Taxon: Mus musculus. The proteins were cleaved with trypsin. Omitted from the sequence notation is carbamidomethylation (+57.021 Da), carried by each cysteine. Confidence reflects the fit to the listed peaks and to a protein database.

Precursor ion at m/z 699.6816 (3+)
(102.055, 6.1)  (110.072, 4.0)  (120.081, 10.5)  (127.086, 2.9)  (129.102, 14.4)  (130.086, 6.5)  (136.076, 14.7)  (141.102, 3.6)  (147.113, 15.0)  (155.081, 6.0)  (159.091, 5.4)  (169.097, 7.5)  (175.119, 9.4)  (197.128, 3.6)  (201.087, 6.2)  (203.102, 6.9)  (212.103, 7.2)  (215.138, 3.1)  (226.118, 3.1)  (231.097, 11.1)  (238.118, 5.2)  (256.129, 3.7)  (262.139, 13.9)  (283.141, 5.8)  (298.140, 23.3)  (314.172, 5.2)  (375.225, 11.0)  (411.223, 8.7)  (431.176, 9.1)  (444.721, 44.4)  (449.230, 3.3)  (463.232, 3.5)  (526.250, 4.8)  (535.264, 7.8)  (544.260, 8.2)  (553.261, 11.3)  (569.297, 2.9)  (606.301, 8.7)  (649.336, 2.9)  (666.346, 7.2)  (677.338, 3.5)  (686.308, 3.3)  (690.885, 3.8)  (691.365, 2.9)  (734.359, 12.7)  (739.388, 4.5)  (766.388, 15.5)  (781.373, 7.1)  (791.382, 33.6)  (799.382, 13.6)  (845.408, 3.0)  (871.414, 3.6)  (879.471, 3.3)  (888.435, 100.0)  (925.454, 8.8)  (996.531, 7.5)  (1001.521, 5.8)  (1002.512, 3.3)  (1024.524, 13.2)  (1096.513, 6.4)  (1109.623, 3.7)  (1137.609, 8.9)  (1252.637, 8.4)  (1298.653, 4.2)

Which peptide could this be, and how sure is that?
#1 TEAELPSAPAELPGGAACLSR [99%]

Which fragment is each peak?
102.055  imm(E)
127.086  PG-CO internal
141.102  AP-CO internal
155.081  PG internal
169.097  AP internal
175.119  y1
201.087  EA internal
203.102  a2
212.103  PGG internal
231.097  b2
238.118  PSA-H2O internal
256.129  PSA internal
283.141  PGGA internal
298.140  PAE internal
314.172  AEL internal
411.223  AELP internal
431.176  b4
444.721  y9²⁺
526.250  b5-H2O
535.264  y4
544.260  b5
553.261  PSAPAE internal
606.301  y5
677.338  y6
734.359  y7
781.373  b8-H2O
791.382  y8
799.382  b8
871.414  y9-NH3
888.435  y9
925.454  y19-NH3²⁺
1001.521  y10
1096.513  b11
1298.653  y13

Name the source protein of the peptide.
Kunitz-type protease inhibitor 1 (Spint1, Q9R097), residues 27 to 47.

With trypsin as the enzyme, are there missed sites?
None were missed.

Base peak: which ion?
Assignment for m/z 888.435: y9, i.e. the last 9 residues (PGGAACLSR), charge 1+.

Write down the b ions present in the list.
b2, b4, b5, b8 and b11.